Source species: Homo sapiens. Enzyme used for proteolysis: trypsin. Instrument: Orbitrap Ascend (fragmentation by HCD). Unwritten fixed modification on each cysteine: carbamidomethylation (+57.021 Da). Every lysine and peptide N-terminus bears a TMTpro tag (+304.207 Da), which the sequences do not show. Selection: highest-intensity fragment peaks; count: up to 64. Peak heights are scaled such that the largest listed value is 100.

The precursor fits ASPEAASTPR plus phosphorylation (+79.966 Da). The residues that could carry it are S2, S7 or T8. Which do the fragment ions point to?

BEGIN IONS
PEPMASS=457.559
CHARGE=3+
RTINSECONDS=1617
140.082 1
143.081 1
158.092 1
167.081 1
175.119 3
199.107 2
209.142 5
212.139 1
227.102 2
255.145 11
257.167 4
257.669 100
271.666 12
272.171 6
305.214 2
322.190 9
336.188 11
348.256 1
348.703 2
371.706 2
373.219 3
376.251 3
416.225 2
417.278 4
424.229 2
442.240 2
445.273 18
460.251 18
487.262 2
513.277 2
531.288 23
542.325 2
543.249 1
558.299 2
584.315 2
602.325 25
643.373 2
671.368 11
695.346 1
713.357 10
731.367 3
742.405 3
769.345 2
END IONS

The modification is on S2: AS(+79.97)PEAASTPR. The observation of y4 at 460.251, y5 at 531.288 and y6 at 602.325 is consistent with S2 and inconsistent with S7. Looking at y4 at 460.251, y5 at 531.288 and y6 at 602.325, the match is with S2, not with T8.

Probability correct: 99%
Peak labels: 143.081 is internal-AA, 158.092 is y1-NH3, 175.119 is y1, 199.107 is internal-TP, 227.102 is internal-PE, 255.145 is y2-NH3, 272.171 is y2, 305.214 is intact tag, 348.256 is a1, 373.219 is y3, 376.251 is b1, 442.240 is y4-H2O, 445.273 is b2-H3PO4, 460.251 is y4, 513.277 is y5-H2O, 531.288 is y5, 542.325 is b3-H3PO4, 543.249 is b2, 584.315 is y6-H2O, 602.325 is y6, 671.368 is b4-H3PO4, 713.357 is y7-H2O, 731.367 is y7, 742.405 is b5-H3PO4, 769.345 is b4